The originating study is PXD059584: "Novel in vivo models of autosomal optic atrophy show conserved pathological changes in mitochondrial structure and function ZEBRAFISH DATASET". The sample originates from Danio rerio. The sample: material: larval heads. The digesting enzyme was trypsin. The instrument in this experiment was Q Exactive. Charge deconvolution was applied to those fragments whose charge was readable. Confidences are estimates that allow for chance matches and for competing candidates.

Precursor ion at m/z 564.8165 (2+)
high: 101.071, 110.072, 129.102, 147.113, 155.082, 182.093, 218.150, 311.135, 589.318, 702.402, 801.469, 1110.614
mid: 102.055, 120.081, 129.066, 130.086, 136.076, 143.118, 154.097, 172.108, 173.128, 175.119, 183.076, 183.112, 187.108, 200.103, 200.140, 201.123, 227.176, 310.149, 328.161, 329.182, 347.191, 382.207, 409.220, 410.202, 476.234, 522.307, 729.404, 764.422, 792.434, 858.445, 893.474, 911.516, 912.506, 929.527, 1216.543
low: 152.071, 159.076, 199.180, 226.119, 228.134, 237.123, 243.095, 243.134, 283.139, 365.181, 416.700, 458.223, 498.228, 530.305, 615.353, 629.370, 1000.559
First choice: QAQVLLEEAK
Match confidence: high
Mods: none; Monoisotopic mass: 1127.6186 Da; Precursor mass error: -0.2 ppm; Share of listed intensity explained: 65%; Backbone bonds with an ion: 9 of 9; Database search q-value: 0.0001; Organism: Danio rerio; Observed mass: 1127.618 Da
Ions assigned: y1 at 147.113, y2 at 218.150, y3 at 347.191, y4 at 476.234, y5 at 589.318, y6 at 702.402, y7 at 801.469, y8 at 929.527, y9 at 1000.559, b2 at 200.103, b3 at 328.161, y1-H2O at 129.102, y1-NH3 at 130.086, y2-H2O at 200.140, y2-NH3 at 201.123, y3-H2O at 329.182, y4-H2O at 458.223, y8-H2O at 911.516, y8-NH3 at 912.506, b2-H2O at 182.093, b2-NH3 at 183.076, b3-H2O at 310.149, b3-NH3 at 311.135, b4-H2O at 409.220, b4-NH3 at 410.202, b5-H2O at 522.307, b7-H2O at 764.422, b8-H2O at 893.474, a1 at 101.071, a2 at 172.108, LL-CO internal at 199.180, LL internal at 227.176, QV internal at 228.134, LE internal at 243.134, immonium E at 102.055